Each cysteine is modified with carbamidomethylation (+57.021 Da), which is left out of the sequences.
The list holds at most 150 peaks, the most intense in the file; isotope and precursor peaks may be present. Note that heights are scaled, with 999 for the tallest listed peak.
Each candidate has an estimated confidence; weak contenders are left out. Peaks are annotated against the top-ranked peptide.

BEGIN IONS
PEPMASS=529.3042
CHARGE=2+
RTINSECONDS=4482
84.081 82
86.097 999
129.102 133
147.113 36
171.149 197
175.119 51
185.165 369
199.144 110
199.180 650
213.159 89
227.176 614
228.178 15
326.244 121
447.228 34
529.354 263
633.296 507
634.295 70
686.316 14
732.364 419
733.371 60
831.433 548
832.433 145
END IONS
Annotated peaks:
  86.097 immonium L/I
  171.149 int(VV-28)
  175.119 y1
  185.165 int(IV-28)
  199.144 int(VV)
  199.180 a2
  213.159 int(IV)
  227.176 b2
  228.178 b2 M+1
  326.244 b3
  447.228 y4
  633.296 y6
  634.295 y6 M+1
  732.364 y7
  733.371 y7 M+1
  831.433 y8
  832.433 y8 M+1
Proposed peptide: LIVVGEQGSR, probability 0.99
Mods: none
Precursor error: +1.0 ppm
Bond coverage: 5 of 9
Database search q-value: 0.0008
Protein match: Uncharacterized protein (PP_5521, A0A140FW75)
Protein's organism: Pseudomonas putida

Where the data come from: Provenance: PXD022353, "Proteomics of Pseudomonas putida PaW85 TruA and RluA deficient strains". Species sampled: Pseudomonas putida KT2440. Experimental condition: strain: PaW85 (KT2440 isogenic); material: whole cells; genotype: truA deletion; medium: M9 glucose + casamino acids; time: mid-log phase. Proteolytic enzyme: trypsin. Recorded on LTQ Orbitrap XL.